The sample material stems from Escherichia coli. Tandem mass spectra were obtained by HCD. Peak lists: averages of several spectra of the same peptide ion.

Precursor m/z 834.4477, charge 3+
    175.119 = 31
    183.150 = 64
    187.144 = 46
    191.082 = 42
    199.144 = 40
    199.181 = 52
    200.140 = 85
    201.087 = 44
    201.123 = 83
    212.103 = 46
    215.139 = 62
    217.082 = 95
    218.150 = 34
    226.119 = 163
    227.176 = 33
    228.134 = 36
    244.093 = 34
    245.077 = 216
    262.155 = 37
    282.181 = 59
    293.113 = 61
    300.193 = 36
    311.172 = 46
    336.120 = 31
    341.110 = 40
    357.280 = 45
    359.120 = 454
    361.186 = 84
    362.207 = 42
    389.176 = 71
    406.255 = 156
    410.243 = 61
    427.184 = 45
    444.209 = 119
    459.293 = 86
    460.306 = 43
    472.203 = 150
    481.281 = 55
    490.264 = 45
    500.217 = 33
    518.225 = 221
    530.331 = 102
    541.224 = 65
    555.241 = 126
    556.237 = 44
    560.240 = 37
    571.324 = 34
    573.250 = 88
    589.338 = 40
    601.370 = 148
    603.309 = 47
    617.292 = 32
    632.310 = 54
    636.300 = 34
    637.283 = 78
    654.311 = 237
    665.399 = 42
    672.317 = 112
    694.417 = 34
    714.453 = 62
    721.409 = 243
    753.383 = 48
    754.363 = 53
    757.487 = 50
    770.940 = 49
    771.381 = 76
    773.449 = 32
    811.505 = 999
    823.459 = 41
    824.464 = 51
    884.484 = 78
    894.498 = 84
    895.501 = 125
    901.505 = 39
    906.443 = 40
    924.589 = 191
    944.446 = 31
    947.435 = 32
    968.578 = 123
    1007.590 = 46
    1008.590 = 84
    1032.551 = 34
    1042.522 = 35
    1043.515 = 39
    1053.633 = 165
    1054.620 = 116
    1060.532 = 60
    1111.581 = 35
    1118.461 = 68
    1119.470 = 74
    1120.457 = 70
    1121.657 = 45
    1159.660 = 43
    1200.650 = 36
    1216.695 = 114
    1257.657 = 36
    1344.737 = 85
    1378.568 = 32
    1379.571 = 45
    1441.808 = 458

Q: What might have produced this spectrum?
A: DENITVVW[+3.9949]VPGAYELPLAAGALAK 99%

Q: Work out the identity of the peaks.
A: {"187.144": "internal-IT-CO", "199.144": "internal-VV", "200.140": "y_2-H2O", "201.123": "y_2-NH3", "215.139": "internal-IT", "217.082": "a_2", "218.150": "y_2", "226.119": "internal-PGA", "228.134": "internal-NI", "244.093": "internal-EN", "245.077": "b_2", "282.181": "internal-PLA", "293.113": "internal-YE", "300.193": "internal-TVV", "341.110": "b_3-H2O", "359.120": "b_3", "389.176": "internal-PGAY", "406.255": "y_9++", "410.243": "internal-PLAAG", "444.209": "a_4", "459.293": "y_5", "472.203": "b_4", "481.281": "internal-PLAAGA", "490.264": "internal-TVVW[+3.9949]", "518.225": "internal-PGAYE", "530.331": "y_6", "555.241": "b_5-H2O", "556.237": "b_5-H2O isotope", "573.250": "b_5", "601.370": "y_7", "654.311": "b_6-H2O", "672.317": "b_6", "714.453": "y_8", "721.409": "y_15++", "753.383": "b_7-H2O", "754.363": "b_7-NH3", "770.940": "y_16++", "771.381": "b_7", "811.505": "y_9", "924.589": "y_10", "944.446": "b_8-NH3", "1032.551": "a_9", "1042.522": "b_9-H2O", "1043.515": "b_9-NH3", "1053.633": "y_11", "1054.620": "y_11 isotope", "1060.532": "b_9", "1216.695": "y_12", "1441.808": "y_15"}

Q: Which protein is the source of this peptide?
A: 6,7-dimethyl-8-ribityllumazine synthase (ribE, P61714), residues 46 to 69.

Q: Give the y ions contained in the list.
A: y2, y5, y6, y7, y8, y9, y10, y11, y12, y15 and y16.

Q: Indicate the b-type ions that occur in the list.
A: b2, b3, b4, b5, b6, b7 and b9.